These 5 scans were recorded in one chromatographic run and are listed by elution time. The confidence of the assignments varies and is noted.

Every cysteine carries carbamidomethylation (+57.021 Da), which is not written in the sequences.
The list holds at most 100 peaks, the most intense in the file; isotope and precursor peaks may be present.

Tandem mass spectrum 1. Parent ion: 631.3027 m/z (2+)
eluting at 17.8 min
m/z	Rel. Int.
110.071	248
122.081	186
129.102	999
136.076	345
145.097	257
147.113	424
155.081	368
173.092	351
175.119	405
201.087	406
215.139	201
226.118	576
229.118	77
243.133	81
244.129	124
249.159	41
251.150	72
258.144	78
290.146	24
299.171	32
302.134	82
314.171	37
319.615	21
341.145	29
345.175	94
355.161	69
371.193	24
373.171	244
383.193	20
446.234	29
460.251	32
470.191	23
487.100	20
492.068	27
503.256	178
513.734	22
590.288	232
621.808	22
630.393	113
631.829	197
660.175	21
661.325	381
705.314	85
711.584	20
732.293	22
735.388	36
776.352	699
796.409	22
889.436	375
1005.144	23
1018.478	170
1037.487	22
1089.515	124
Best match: unknown

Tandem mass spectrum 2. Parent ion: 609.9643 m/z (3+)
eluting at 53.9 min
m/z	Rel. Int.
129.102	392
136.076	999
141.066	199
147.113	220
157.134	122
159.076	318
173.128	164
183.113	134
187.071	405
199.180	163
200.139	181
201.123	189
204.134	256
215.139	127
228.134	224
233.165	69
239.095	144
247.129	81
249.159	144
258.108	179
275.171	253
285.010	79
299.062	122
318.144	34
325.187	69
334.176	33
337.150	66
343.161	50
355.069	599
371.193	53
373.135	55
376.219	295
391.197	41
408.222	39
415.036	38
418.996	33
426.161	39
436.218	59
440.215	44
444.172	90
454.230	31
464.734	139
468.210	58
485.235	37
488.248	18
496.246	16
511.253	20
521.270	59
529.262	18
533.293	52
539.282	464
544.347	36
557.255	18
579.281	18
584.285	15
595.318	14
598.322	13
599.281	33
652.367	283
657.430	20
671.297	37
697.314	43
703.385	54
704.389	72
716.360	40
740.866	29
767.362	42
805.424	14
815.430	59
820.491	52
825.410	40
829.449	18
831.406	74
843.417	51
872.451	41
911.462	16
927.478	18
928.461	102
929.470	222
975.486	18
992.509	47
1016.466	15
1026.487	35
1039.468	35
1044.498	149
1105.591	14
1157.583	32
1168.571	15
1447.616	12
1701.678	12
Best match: GEADALNLDGGYIYTAGK (confidence 0.99)
Annotated peaks: y1 = 147.113 | y2 = 204.134 | y3 = 275.171 | y4 = 376.219 | y5 = 539.282 | y6 = 652.367 | y7 = 815.430 | y7++ = 408.222 | y8 = 872.451 | y9 = 929.470 | y10 = 1044.498 | y11 = 1157.583 | b2 = 187.071 | b3 = 258.108 | b4 = 373.135 | b5 = 444.172 | b6 = 557.255 | b7 = 671.297 | y1-H2O = 129.102 | y5-H2O = 521.270 | y9-H2O = 911.462 | y10-H2O = 1026.487 | b5-H2O = 426.161 | b8-NH3 = 767.362 | a2 = 159.076 | a6 = 529.262 | int(LN-CO) = 200.139 | int(LN) = 228.134 | int(GYI) = 334.176 | int(NLD) = 343.161 | int(ADAL) = 371.193 | int(GGYI) = 391.197 | int(YIY) = 440.215 | immonium Y = 136.076

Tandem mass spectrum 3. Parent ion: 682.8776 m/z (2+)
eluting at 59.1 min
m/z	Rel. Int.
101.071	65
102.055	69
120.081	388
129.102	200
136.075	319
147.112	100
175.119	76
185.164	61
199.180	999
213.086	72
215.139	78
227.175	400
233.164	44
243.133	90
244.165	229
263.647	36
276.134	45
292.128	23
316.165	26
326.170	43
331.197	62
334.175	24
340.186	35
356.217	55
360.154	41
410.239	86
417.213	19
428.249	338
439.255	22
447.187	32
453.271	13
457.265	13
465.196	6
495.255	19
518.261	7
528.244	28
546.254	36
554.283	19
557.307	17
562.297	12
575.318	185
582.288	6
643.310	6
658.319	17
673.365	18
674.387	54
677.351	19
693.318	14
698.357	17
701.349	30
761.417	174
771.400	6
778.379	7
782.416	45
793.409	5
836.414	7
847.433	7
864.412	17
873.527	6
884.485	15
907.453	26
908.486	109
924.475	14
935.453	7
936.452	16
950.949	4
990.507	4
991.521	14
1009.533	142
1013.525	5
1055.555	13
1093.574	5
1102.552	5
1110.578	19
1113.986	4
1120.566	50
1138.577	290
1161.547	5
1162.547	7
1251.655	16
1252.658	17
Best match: unknown

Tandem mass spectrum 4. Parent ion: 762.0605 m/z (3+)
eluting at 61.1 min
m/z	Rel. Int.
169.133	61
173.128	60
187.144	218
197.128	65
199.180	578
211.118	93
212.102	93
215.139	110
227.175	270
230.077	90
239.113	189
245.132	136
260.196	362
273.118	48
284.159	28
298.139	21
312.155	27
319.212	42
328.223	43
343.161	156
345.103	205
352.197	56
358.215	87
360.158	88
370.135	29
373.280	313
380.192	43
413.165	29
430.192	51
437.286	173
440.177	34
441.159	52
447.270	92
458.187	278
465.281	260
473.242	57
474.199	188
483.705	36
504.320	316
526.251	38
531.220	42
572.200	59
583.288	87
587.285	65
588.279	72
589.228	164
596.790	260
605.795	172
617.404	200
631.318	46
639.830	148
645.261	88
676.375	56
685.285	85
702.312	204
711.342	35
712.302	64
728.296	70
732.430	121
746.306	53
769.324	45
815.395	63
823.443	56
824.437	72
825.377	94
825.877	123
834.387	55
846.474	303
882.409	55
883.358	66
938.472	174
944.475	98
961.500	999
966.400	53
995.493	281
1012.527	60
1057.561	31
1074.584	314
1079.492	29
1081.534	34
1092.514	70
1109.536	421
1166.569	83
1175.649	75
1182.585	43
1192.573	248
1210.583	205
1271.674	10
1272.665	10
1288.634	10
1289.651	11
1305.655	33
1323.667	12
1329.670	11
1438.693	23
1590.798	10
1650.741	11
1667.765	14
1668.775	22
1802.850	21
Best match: unassigned

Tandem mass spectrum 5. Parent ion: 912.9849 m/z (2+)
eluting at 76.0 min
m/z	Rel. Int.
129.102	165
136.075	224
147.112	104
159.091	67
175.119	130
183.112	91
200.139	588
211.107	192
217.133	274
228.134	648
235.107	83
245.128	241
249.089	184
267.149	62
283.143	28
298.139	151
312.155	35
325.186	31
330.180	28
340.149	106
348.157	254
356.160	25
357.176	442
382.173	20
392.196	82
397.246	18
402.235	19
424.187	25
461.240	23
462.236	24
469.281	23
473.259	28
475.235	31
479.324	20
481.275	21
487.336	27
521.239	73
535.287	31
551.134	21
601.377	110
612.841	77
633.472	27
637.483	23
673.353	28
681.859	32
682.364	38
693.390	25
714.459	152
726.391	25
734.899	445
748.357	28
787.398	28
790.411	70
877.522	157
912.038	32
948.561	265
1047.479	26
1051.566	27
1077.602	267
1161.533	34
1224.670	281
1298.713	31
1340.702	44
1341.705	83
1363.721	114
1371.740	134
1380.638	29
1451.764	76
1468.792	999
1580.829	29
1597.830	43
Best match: NLEPFFEAYINALRK (confidence 0.99)
Annotated peaks: y1 = 147.112 | y4 = 487.336 | y5 = 601.377 | y6 = 714.459 | y7 = 877.522 | y8 = 948.561 | y9 = 1077.602 | y10 = 1224.670 | y10++ = 612.841 | y11 = 1371.740 | y12 = 1468.792 | y12++ = 734.899 | y13 = 1597.830 | b2 = 228.134 | b3 = 357.176 | b6 = 748.357 | y1-H2O = 129.102 | y12-NH3 = 1451.764 | y12-NH3++ = 726.391 | y13-H2O++ = 790.411 | b2-NH3 = 211.107 | b3-NH3 = 340.149 | a2 = 200.139 | int(PF-CO) = 217.133 | int(AY) = 235.107 | int(PF) = 245.128 | int(FEA) = 348.157 | int(PFF) = 392.196 | int(FFE) = 424.187 | int(AYIN) = 462.236 | int(EPFF) = 521.239 | immonium Y = 136.075

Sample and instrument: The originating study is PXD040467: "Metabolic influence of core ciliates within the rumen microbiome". The sample was sourced from Bos taurus. The sample: material: rumen fluid; extract: SDS lysate, in-gel tryptic digest. Protease used: trypsin. The instrument used was Q Exactive HF.